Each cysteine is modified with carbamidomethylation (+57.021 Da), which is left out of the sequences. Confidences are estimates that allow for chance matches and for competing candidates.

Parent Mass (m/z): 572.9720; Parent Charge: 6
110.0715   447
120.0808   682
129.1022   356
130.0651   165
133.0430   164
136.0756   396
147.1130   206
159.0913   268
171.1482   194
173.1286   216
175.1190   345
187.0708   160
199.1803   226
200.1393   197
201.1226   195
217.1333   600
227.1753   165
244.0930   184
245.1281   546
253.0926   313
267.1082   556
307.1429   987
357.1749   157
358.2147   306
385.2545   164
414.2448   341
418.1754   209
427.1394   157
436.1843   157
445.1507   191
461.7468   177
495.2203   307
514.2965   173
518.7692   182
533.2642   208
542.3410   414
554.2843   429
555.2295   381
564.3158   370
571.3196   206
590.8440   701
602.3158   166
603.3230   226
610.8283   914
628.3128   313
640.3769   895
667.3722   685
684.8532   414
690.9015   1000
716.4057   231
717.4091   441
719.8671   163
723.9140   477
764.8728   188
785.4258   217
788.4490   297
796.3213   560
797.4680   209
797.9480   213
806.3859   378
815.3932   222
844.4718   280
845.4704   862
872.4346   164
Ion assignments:
- 175.1190: y1 +R
- 414.2448: y4 +PAA
- 542.3410: y5 +K
- 785.4258: y7 +QD
- 461.7468: y8++ +H
- 518.7692: y9++ +N
- 554.2843: y10++ +A
- 610.8283: y11++ +L
- 667.3722: y12++ +I
- 723.9140: y13++ +L
- 564.3158: y15+++ +PF
- 244.0930: b2 +NE
- 357.1749: b3 +L
- 628.3128: b11++
- 684.8532: b12++ +L
- 764.8728: b13++ +C
- 815.3932: b14++ +T
- 602.3158: y11-NH3++
- 788.4490: y14-H2O++
- 806.3859: b14-H2O++
- 358.2147: internal LPF
- 110.0715: Imm-H
- 120.0808: Imm-F
- 133.0430: Imm-C(cam)
Candidate peptides:
1. NELHSALQHPQLCTLPFLILANHQDKPAAR (99%)
Elemental formula: C152H242N46O43S
Explained intensity: 38%
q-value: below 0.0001
Taxon: Mus musculus
Precursor neutral mass: 3431.788 Da
Order not shown by the fragments: N1-E2, H4-Q11, P16-F17, Q24-D25, P27-A29

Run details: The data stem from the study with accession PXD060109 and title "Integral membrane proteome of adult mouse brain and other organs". Species: Mus musculus. Sample details: genotype: wild type; material: forebrain; extract: integral membrane fraction (carbonate-extracted); time: adult. enzyme=trypsin.